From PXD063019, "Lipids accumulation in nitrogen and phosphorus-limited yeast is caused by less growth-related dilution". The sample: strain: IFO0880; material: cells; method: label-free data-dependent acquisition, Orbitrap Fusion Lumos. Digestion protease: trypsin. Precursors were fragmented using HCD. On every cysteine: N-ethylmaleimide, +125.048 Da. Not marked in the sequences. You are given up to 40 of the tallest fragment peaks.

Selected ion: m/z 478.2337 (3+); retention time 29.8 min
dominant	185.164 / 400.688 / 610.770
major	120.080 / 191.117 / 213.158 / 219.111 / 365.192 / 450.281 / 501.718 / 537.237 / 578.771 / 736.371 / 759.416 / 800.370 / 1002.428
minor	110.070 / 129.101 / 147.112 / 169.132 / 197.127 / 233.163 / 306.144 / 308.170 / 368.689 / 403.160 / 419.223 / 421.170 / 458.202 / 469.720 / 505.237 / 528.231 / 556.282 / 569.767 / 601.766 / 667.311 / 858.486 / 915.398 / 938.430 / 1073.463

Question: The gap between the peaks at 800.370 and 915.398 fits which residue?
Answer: A difference of 115.028 is observed; it matches aspartate (D), residue mass 115.027.

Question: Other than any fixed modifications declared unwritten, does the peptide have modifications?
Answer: Yes, it has oxidation on M8.

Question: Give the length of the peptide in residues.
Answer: Its length is 13 residues.

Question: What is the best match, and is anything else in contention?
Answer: VIFASDPM(ox)HGNTK (confidence 0.99)

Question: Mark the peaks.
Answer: 147.112 = y1; 419.223 = y4; 556.282 = y5; 800.370 = y7; 400.688 = y7++; 915.398 = y8; 458.202 = y8++; 1002.428 = y9; 501.718 = y9++; 1073.463 = y10; 537.237 = y10++; 610.770 = y11++; 667.311 = y12++; 213.158 = b2; 129.101 = y1-H2O; 736.371 = y7-CH4SO; 368.689 = y7-CH4SO++; 938.430 = y9-CH4SO; 469.720 = y9-CH4SO++; 505.237 = y10-CH4SO++; 528.231 = y10-H2O++; 578.771 = y11-CH4SO++; 601.766 = y11-H2O++; 185.164 = a2; 191.117 = internal FA-CO; 219.111 = internal FA; 306.144 = internal FAS; 421.170 = internal FASD; 110.070 = H immonium; 120.080 = F immonium

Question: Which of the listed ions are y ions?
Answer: y1, y4, y5, y7, y8, y9, y10, y11 and y12.

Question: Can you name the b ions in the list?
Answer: b2.